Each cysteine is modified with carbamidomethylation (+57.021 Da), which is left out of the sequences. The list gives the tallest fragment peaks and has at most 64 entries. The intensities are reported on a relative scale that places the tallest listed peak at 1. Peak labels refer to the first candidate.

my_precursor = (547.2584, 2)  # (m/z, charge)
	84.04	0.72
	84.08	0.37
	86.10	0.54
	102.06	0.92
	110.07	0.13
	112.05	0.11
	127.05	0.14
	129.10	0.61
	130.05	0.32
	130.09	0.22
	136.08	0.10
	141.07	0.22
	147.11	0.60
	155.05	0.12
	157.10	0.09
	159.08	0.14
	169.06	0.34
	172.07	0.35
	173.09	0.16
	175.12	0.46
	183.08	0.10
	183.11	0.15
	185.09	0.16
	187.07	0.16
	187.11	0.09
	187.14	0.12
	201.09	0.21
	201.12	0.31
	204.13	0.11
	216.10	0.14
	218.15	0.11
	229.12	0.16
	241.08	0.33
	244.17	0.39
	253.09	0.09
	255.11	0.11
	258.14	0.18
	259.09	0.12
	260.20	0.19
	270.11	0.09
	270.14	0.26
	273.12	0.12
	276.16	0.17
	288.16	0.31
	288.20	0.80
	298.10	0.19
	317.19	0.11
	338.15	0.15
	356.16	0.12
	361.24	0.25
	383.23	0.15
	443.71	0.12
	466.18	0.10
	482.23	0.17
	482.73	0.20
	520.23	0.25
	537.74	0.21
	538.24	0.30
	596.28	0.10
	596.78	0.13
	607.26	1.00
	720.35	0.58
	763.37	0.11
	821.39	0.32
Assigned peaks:
- y1 +R, 175.12
- y4 +NCA, 520.23
- y5 +S, 607.26
- y6 +L, 720.35
- y7 +T, 821.39
- b2 +GN, 172.07
- b3 +T, 273.12
- b2-NH3, 155.05
- b3-H2O, 255.11
- b4-H2O, 356.16
- L/I immonium, 86.10
Sequence: GNTTLSNCAR (high, 99%)
PTMs: only the fixed ones | Formula: C41H72N16O17S | Theoretical neutral mass: 1092.4982 Da | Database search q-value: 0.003 | Source protein: ADP-ribosylhydrolase ARH1 (PLOB_00035784, A0ABN8MVT5) | Taxon: Porites lobata | Precursor neutral mass: 1092.502 Da | Stretches of unproven order: G1-N2, N7-A9

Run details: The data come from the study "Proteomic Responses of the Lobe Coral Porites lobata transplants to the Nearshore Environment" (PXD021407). Species sampled: Porites lobata. Sample details: material: coral fragment; extract: host S9 post-mitochondrial protein fraction, tryptic digest. Peptides were generated by digestion with trypsin. Acquisition: HCD on Q Exactive.